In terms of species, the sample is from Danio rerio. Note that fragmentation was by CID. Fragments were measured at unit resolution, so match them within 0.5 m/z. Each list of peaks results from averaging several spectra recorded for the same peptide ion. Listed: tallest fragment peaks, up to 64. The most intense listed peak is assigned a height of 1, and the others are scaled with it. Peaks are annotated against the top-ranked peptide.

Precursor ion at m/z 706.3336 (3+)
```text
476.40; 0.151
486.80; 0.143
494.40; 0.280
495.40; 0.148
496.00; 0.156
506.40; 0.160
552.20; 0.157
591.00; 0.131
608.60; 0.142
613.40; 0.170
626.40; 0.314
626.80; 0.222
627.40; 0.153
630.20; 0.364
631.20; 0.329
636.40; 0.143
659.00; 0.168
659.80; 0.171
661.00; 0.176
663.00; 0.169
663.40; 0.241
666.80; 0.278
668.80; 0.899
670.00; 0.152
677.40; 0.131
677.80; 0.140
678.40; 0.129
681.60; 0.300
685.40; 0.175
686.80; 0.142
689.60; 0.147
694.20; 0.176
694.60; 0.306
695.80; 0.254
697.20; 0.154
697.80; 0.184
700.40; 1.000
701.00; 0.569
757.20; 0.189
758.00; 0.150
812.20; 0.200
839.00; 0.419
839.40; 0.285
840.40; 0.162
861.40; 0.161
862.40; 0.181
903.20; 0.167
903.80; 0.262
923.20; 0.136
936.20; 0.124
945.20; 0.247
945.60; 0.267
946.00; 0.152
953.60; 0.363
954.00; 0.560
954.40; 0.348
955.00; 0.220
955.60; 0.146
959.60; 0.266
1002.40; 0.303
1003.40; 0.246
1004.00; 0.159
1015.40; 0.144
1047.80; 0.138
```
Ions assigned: y4 494.40, y7 861.40, y11++ 626.40, y14++ 839.00, y16++ 954.00, y17++ 1002.40, y17+++ 668.80, b6-H2O 685.40, parent-H2O+++ 700.40
Match: LPTEYVYGFGETEHPSYK
ID confidence: high
Could also be: n/a
Chemical formula: C99H137N21O31
Calculated mass: 2115.9789 Da
Intensity explained: 27%
Bond coverage: 6 of 17